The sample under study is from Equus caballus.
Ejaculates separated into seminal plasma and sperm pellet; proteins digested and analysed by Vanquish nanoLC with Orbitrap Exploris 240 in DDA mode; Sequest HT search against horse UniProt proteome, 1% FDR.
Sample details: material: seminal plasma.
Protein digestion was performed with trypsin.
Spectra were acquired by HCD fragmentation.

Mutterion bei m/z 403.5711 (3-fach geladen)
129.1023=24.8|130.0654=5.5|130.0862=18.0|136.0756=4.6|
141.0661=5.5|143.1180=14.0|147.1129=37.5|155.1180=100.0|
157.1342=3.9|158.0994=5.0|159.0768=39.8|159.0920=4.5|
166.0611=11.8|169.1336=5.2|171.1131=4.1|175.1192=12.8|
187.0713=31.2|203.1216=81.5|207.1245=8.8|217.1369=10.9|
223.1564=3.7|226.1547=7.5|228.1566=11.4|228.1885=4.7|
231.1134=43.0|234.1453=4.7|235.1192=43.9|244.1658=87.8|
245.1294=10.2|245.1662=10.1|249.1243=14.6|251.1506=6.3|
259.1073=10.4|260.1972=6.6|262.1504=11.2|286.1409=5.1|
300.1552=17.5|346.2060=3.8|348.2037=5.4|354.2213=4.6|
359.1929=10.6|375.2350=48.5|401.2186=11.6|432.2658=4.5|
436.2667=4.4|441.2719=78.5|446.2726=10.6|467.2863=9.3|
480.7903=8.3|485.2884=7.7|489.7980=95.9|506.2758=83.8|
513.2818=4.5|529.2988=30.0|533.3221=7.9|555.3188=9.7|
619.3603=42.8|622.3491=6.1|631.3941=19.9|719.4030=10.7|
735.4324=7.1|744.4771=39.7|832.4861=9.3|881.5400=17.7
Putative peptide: VMPHLK[Carbamidomethyl]WIK, highly likely, 90%
Modifications: carbamidomethylation on K6
Mass error: +1.2 ppm
Matched intensity: 41%
Bonds covered: 8 of 8
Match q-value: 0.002
Neutral mass: 1207.691 Da
Residues whose order the peaks leave open: none
Identified fragments: 129.1023: y1-H2O, 130.0862: y1-NH3, 147.1129: y1, 159.0920: immonium W, 203.1216: a2, 231.1134: b2, 260.1972: y2, 348.2037: int. PHL, 436.2667: int. HLK[Carbamidomethyl], 441.2719: y6++, 446.2726: y3, 485.2884: int. LK[Carbamidomethyl]W, 489.7980: y7++, 533.3221: int. PHLK[Carbamidomethyl], 555.3188: y8++, 622.3491: int. HLK[Carbamidomethyl]W, 631.3941: y4, 719.4030: int. PHLK[Carbamidomethyl]W, 744.4771: y5, 832.4861: int. PHLK[Carbamidomethyl]WI, 881.5400: y6